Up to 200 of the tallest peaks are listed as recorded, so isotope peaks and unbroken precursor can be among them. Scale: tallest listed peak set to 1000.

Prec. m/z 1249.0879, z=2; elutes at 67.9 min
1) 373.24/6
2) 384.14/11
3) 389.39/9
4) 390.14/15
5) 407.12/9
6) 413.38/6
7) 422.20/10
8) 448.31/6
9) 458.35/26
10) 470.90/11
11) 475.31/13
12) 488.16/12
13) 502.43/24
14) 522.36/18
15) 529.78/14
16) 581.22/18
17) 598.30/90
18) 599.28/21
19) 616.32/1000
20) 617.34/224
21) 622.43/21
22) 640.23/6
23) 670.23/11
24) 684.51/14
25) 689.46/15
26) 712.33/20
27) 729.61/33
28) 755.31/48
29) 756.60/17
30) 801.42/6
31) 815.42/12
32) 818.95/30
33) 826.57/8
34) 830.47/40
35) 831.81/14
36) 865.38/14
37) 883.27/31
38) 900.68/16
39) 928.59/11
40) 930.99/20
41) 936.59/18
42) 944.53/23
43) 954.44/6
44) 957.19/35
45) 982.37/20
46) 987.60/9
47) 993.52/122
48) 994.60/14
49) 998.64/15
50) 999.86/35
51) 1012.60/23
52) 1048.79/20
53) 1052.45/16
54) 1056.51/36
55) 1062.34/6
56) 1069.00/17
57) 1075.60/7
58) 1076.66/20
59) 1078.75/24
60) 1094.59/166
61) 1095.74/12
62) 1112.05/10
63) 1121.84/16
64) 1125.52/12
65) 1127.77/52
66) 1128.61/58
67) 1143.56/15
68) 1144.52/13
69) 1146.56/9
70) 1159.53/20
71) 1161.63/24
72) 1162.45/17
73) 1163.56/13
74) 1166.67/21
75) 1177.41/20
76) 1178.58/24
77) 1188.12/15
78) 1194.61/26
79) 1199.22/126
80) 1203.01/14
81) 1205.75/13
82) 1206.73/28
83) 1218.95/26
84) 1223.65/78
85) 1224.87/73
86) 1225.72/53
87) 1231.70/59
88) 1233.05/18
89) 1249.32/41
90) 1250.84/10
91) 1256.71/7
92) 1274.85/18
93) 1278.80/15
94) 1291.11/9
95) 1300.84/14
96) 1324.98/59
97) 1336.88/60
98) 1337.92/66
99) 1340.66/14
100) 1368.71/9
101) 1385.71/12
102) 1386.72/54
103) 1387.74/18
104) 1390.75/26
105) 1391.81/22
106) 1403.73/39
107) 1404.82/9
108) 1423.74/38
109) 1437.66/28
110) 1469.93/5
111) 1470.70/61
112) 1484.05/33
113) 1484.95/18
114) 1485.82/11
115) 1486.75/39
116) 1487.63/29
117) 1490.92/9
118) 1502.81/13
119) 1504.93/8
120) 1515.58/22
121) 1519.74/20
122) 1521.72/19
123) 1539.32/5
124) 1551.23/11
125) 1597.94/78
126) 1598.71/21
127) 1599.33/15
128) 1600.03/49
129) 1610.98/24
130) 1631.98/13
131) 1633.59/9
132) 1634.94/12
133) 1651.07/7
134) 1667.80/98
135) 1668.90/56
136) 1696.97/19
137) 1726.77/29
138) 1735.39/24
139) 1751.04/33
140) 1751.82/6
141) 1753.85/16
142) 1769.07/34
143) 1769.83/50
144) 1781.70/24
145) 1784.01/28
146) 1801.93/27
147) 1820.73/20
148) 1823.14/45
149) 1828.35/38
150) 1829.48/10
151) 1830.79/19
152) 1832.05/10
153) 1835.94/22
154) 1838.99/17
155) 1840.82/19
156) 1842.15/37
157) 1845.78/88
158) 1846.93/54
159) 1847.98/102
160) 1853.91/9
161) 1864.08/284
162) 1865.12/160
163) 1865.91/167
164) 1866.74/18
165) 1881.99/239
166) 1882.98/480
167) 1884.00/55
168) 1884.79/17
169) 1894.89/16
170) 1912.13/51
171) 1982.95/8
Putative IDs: {"NTELQANENFIETYTIPENEK": "99%"}
Formula: C108H165N27O41; Monoisotopic mass: 2496.1656 Da; Bonds covered: 9 of 20; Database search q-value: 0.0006; Measured neutral mass: 2496.161 Da
Annotation: 616.32 -> y5+; 830.47 -> y7+; 993.52 -> y8+; 1094.59 -> y9+; 1223.65 -> y10+; 1597.94 -> y13+; 1726.77 -> y14+; 458.35 -> b4+; 1161.63 -> b10+; 1403.73 -> b12+; 1667.80 -> b14+; 1881.99 -> b16+; 598.30 -> y5-H2O+; 712.33 -> y6-NH3+; 1386.72 -> b12-NH3+; 1486.75 -> b13-H2O+; 1864.08 -> b16-H2O+; 617.34 -> y5+ 13C; 994.60 -> y8+ 13C; 1095.74 -> y9+ 13C; 1162.45 -> b10+ 13C; 1387.74 -> b12-NH3+ 13C; 1404.82 -> b12+ 13C; 1668.90 -> b14+ 13C; 1865.12 -> b16-H2O+ 13C

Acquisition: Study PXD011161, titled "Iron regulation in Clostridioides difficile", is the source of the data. Derived from Clostridioides difficile 050-P50-2011. Sample conditions: material: cells (cytoplasmic proteome); genotype: wild type; treatment: high iron; dose: 15 µM iron; time: exponential growth phase; medium: Clostridium difficile minimal medium (CDMM). Protease used: trypsin. These are CID spectra acquired on LTQ Orbitrap Elite. Fragment tolerance: 0.5 m/z.